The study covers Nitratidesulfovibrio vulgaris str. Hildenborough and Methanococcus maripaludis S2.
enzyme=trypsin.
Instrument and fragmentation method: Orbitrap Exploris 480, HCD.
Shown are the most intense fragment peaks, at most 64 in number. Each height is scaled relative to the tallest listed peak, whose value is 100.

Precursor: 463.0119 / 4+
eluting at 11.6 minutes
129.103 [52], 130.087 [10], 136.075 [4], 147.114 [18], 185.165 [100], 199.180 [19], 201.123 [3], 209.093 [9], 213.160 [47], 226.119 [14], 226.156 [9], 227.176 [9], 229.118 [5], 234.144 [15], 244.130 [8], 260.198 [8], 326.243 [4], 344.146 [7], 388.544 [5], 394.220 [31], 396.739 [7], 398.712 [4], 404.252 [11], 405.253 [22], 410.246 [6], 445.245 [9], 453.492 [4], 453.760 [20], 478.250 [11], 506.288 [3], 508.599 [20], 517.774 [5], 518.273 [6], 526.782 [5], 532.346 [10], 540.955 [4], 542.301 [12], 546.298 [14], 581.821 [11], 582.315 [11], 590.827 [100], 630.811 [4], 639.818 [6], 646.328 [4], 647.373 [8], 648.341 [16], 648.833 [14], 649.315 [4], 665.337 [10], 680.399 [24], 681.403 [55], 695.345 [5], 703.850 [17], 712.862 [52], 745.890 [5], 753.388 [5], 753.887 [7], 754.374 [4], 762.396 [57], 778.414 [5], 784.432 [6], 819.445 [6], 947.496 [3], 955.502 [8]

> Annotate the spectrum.
ion	m/z
y1	147.114
y2	234.144
y4	404.252
y5	532.346
y6	647.373
y7	784.432
y9	955.502
y9++	478.250
y10++	542.301
y11++	590.827
y11+++	394.220
y12++	648.341
y13++	712.862
y14++	762.396
y14+++	508.599
y15+++	546.298
b2	213.160
b3	326.243
y1-H2O	129.103
y1-NH3	130.087
y11-H2O++	581.821
y11-NH3++	582.315
y13-H2O++	703.850
y14-H2O++	753.388
y14-NH3++	753.887
a2	185.165
internal LI-CO	199.180
internal IS	201.123
internal PK	226.156
internal LI	227.176
internal VE	229.118
internal DK	244.130
internal VED	344.146

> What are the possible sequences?
VLIVEDPKGNHDKGISK
Probability: 0.99

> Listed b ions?
b2 and b3.

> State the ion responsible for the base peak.
m/z 185.165, ion a2, the first 2 residues (VL), charge 1+, minus CO.

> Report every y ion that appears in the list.
y1, y2, y4, y5, y6, y7, y9, y10, y11, y12, y13, y14 and y15.

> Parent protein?
Uncharacterized protein (MMP1498, Q6LX54, Methanococcus maripaludis), residues 130 to 146.